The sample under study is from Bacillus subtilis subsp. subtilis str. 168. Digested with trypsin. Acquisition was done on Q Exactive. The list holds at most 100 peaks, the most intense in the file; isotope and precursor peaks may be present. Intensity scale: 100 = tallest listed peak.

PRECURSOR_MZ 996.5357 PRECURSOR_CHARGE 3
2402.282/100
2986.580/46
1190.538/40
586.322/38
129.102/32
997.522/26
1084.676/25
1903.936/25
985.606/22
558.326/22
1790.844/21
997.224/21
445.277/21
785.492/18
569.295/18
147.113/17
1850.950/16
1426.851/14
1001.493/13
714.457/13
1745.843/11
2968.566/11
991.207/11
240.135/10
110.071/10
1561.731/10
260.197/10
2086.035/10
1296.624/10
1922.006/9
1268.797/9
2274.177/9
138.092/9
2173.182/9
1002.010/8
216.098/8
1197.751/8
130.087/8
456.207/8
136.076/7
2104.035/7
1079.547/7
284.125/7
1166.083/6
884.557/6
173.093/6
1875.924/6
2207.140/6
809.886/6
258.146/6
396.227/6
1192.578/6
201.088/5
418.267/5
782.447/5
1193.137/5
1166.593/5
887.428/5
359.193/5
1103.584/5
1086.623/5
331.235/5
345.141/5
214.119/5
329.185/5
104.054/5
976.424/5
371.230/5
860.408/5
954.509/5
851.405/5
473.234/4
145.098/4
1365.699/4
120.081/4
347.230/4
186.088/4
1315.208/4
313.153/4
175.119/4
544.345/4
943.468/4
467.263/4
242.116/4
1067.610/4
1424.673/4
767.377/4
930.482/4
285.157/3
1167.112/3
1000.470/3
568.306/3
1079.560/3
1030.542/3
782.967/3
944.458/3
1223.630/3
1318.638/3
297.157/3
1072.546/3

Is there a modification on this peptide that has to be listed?
No.

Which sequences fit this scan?
KETNIPVFHDDQHGTAIVTVAGLVNALK - secure, 99%

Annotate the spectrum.
147.113 y1
260.197 y2
331.235 y3
445.277 y4
544.345 y5
714.457 y7
785.492 y8
884.557 y9
985.606 y10
1084.676 y11
1197.751 y12
1268.797 y13
1426.851 y15
1103.584 y21^2
2402.282 y23
1315.208 y25^2
258.146 b2
359.193 b3
473.234 b4
586.322 b5
782.447 b7
1296.624 b11
1424.673 b12
1561.731 b13
809.886 b14^2
860.408 b15^2
1790.844 b16
1903.936 b17
1002.010 b18^2
2104.035 b19
2274.177 b21
1166.083 b22^2
129.102 y1-H2O
130.087 y1-NH3
1193.137 y23-NH3^2
240.135 b2-H2O
456.207 b4-NH3
568.306 b5-H2O
569.295 b5-NH3
851.405 b15-H2O^2
943.468 b17-H2O^2
2086.035 b19-H2O
558.326 a5
145.098 int(TA-CO)
173.093 int(TA)
186.088 int(NA)
214.119 int(VN)
216.098 int(TN)
285.157 int(VNA)
329.185 int(TNI)
345.141 int(ETN)
371.230 int(VTVA)
110.071 imm H
120.081 imm F
1166.593 b22^2 M+1

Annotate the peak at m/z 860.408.
For m/z 860.408, the assignment is b15^2: the first 15 residues (KETNIPVFHDDQHGT), charge 2+.

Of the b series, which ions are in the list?
b2, b3, b4, b5, b7, b11, b12, b13, b14, b15, b16, b17, b18, b19, b21 and b22.

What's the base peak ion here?
The peak at m/z 2402.282 belongs to y23, i.e. the last 23 residues (PVFHDDQHGTAIVTVAGLVNALK), charge 1+.

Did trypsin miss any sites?
It contains 1, located after K1.